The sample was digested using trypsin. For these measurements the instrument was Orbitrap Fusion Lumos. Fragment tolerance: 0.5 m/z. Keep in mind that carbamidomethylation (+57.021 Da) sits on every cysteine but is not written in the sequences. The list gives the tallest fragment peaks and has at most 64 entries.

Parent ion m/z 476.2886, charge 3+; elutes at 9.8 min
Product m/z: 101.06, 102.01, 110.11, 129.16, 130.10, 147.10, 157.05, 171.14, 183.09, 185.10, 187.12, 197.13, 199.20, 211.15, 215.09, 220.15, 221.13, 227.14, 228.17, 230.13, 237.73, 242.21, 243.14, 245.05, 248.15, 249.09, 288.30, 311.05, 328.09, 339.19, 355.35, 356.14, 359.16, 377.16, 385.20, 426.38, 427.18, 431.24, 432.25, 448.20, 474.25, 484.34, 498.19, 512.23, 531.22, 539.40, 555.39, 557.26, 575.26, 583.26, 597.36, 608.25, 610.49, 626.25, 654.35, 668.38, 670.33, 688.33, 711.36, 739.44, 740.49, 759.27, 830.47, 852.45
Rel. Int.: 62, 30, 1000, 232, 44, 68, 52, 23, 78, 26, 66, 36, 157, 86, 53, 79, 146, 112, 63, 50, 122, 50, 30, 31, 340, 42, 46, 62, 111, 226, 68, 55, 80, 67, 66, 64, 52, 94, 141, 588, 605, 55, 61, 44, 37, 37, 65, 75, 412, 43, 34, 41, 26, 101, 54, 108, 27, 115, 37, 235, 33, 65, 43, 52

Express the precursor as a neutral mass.
Multiplying (m/z − 1.00728) by 3 gives a neutral mass of 1425.844 Da.

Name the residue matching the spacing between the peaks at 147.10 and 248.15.
Peak-to-peak difference 101.05; matches threonine (T), residue mass 101.05.

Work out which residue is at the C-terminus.
Lysine, written K.

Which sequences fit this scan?
IKLLEAAITPETK (confidence 99%)

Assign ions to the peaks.
129.16 -> y1-H2O | 147.10 -> y1 | 230.13 -> y2-H2O | 237.73 -> y4^2+ | 242.21 -> b2 | 248.15 -> y2 | 355.35 -> b3 | 359.16 -> y3-H2O | 377.16 -> y3 | 474.25 -> y4 | 557.26 -> y5-H2O | 575.26 -> y5 | 597.36 -> b5 | 668.38 -> b6 | 688.33 -> y6 | 739.44 -> b7 | 740.49 -> b7 isotope | 830.47 -> y8 | 852.45 -> b8

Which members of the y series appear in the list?
y1, y2, y3, y4, y5, y6 and y8.

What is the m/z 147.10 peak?
The ion y1 gives the peak at m/z 147.10; it corresponds to the last residue (K), charge 1+.

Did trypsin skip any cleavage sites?
1, on the C-terminal side of K2.